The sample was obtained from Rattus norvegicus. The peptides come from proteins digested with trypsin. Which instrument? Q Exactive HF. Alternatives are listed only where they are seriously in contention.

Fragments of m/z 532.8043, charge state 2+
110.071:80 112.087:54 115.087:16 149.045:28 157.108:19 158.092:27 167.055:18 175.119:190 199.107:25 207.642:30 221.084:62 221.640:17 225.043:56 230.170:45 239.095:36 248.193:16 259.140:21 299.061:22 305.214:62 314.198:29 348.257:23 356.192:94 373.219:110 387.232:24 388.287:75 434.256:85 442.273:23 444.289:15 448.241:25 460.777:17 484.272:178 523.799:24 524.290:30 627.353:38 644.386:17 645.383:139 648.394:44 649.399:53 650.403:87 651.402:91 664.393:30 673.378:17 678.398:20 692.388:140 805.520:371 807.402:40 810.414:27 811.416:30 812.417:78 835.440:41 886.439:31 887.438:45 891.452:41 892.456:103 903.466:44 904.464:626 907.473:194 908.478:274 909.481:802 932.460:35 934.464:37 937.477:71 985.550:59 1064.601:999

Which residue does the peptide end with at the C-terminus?
Arginine [R].

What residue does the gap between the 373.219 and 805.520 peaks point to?
The observed gap, 432.301, agrees with the residue mass of lysine (K) with a TMTpro tag, 432.302.

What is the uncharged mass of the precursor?
Mass (neutral) 1063.594 Da, computed as (m/z − 1.00728) × 2.

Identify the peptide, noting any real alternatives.
  SGDK(tmtpro)PTR 95%

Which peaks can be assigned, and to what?
imm. R-NH3 = 112.087, y1-H2O = 157.108, y1-NH3 = 158.092, y1 = 175.119, y2-NH3 = 259.140, cleaved tag = 305.214, y3-NH3 = 356.192, y3 = 373.219, y5²⁺ = 460.777, prec-H2O²⁺ = 523.799, prec-NH3²⁺ = 524.290, a4 = 664.393, b4 = 692.388, y4 = 805.520, prec = 1064.601

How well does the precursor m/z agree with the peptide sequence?
We calculate m/z 532.8046, so the error is -0.6 ppm.